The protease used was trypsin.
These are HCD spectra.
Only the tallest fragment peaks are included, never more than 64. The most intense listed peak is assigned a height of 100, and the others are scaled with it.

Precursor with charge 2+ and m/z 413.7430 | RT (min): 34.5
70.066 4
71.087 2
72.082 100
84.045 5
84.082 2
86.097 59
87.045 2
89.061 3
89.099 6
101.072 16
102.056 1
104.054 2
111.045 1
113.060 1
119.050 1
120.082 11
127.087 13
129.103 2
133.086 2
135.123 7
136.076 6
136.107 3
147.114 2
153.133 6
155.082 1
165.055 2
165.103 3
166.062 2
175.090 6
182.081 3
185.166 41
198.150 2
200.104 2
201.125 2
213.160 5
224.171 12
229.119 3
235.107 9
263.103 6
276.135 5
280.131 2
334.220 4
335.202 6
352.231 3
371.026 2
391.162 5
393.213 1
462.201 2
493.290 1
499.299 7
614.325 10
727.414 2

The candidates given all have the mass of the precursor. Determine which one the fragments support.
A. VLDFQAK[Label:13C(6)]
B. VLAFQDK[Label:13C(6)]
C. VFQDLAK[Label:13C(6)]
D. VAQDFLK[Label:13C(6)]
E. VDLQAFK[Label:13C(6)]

Answer A: VLDFQAK[Label:13C(6)].

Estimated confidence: 99%
Assigned peaks:
| m/z | ion |
|---|---|
| 72.082 | imm(V) |
| 86.097 | imm(L/I) |
| 185.166 | a2+ |
| 101.072 | imm(Q) |
| 224.171 | y2+ |
| 120.082 | imm(F) |
| 614.325 | y5+ |
| 235.107 | int(DF-CO) |
| 499.299 | y4+ |
| 135.123 | y1-H2O+ |
| 263.103 | int(DF) |
| 153.133 | y1+ |
| 335.202 | y3-NH3+ |
| 84.045 | imm(Q-NH3) |
| 391.162 | int(DFQ) |
| 276.135 | int(FQ) |
| 213.160 | b2+ |
| 334.220 | y3-H2O+ |
| 136.107 | y1-NH3+ |
| 352.231 | y3+ |
| 229.119 | int(LD) |
| 727.414 | y6+ |
| 200.104 | int(QA) |
| 201.125 | int(LD-CO) |
| 462.201 | int(DFQA) |